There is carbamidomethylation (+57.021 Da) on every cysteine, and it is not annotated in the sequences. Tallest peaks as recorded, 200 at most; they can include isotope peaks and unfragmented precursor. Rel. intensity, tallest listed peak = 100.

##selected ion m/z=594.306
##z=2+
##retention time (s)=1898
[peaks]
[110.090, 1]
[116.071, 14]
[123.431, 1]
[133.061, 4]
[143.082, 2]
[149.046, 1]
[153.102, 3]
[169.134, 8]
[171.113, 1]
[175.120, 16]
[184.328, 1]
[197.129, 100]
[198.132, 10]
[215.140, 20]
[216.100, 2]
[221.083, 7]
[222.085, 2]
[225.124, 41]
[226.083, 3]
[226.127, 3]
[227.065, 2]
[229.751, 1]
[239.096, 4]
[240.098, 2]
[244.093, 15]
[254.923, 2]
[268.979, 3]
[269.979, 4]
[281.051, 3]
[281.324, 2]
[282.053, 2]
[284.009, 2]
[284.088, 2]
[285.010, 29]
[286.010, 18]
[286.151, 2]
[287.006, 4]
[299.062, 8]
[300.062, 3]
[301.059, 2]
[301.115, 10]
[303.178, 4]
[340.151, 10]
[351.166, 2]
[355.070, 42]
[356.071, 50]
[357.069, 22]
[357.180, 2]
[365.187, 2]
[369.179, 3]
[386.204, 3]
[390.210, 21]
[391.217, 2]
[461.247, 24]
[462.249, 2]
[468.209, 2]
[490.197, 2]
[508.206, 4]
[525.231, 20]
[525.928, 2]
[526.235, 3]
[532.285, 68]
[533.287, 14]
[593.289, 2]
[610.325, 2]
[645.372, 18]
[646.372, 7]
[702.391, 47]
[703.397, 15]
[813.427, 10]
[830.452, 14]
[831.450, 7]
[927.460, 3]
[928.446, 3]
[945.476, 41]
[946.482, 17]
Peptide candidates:
#1 (ac)-TVDQGIAASQR, probability 99%
Mods: acetylation on the N-terminus
Monoisotopic mass: 1186.5942 Da
Matched intensity: 56%
From protein: Glucokinase regulatory protein (GCKR, Q14397)
Precursor neutral mass: 1186.597 Da
Order not fixed by the main ion series: T1-V2
Identified fragments: 532.285 y5; 702.391 y7; 945.476 y9; 225.124 b2-H2O; 461.247 y4; 390.210 y3; 215.140 a2; 525.231 b5-H2O; 645.372 y6; 946.482 y9 13C; 175.120 y1; 244.093 int DQ; 703.397 y7 13C; 116.071 a1; 533.287 y5 13C; 830.452 y8; 340.151 b3-H2O; 813.427 y8-NH3; 301.115 int DQG; 646.372 y6 13C; 831.450 y8 13C; 303.178 y2; 928.446 y9-NH3; 526.235 b5-H2O 13C; 927.460 y9-H2O; 226.127 b2-H2O 13C; 468.209 b4-H2O; 462.249 y4 13C; 286.151 y2-NH3; 216.100 int SQ; 391.217 y3 13C; 143.082 int AA; 171.113 int GI

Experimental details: Taxonomy: Homo sapiens. The protein sample was treated with trypsin for digestion. Ion dissociation was performed by HCD.